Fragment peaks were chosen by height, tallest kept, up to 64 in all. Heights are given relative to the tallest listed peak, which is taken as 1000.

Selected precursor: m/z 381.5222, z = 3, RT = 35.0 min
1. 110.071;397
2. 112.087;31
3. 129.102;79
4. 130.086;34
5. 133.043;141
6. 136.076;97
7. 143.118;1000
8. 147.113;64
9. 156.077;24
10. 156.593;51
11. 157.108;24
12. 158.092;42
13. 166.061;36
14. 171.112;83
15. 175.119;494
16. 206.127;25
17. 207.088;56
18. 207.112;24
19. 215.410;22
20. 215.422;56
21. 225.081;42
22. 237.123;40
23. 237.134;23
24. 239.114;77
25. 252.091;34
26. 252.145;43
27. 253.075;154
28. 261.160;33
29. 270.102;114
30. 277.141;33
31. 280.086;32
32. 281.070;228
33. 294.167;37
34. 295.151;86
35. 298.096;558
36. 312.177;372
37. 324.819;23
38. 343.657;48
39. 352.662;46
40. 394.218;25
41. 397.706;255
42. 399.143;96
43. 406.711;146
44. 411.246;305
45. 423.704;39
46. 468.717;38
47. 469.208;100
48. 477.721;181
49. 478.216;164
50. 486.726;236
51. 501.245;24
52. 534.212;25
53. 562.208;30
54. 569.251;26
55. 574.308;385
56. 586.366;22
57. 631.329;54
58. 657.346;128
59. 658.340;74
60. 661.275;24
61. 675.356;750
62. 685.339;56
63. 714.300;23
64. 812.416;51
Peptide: GLC[+57.0215]HTYVHR
Match confidence: firm, 99%
Modifications: carbamidomethylation on C3; Chemical formula: C49H75N17O13S; Calculated mass: 1141.5451 Da; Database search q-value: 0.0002; Measured neutral mass: 1141.545 Da; Order not fixed by the main ion series: G1-L2
Peaks accounted for: {"y1": 175.119, "y2": 312.177, "y2++": 156.593, "y3": 411.246, "y3++": 206.127, "y4": 574.308, "y5": 675.356, "y6": 812.416, "y6++": 406.711, "y7++": 486.726, "y7+++": 324.819, "b2": 171.112, "b5": 569.251, "y1-H2O": 157.108, "y1-NH3": 158.092, "y2-H2O": 294.167, "y2-NH3": 295.151, "y3-NH3": 394.218, "y5-H2O": 657.346, "y6-H2O++": 397.706, "y7-H2O++": 477.721, "y7-NH3++": 478.216, "b6-H2O": 714.300, "a2": 143.118, "internal VH": 237.134, "internal HT": 239.114, "internal C[+57.0215]H-CO": 270.102, "internal C[+57.0215]H": 298.096, "internal C[+57.0215]HT": 399.143, "internal HTYV": 501.245, "internal C[+57.0215]HTY": 562.208, "imm. H": 110.071, "imm. R-NH3": 112.087, "imm. C(cam)": 133.043, "imm. Y": 136.076}

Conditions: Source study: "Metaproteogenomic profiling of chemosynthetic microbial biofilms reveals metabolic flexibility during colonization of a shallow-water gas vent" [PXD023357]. Conditions of this sample: organism: microbial mat metagenome (Epsilon- and Gammaproteobacteria); material: filamentous microbial biofilm; setting: shallow-water marine gas vent, about 3 m depth; extract: total protein, Laemmli buffer and urea, in-gel trypsin digest; method: label-free nanoLC-MS/MS, C18, Q Exactive HF, data-dependent acquisition. Protein cleavage by trypsin.